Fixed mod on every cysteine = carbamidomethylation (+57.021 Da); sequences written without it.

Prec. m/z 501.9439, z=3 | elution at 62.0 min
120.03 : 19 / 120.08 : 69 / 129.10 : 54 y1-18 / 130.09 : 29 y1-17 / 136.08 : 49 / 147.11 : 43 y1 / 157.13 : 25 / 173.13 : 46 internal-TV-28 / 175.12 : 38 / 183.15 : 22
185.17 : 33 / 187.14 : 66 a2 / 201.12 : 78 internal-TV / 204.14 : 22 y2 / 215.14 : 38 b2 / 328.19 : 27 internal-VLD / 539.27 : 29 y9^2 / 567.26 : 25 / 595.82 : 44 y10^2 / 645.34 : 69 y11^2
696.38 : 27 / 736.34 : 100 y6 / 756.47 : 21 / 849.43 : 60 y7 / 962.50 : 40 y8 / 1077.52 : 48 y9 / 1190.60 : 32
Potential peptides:
1) ITVLDLISCREGK, probability 0.99
Monoisotopic mass: 1502.8127 Da
Cleavages seen: 8 of 12
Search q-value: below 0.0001
Measured neutral mass: 1502.810 Da
Order not fixed by the main ion series: I1-T2, S8-E11

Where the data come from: Organisms in this study: Homo sapiens and Mus musculus. Recorded for this sample: strain: C57BL/6; material: cerebellum; genotype: Sacs knockout; extract: whole tissue lysate (8 M urea); method: Orbitrap Exploris 480. Peptides were produced with trypsin as the protease. How were the ions fragmented? By HCD.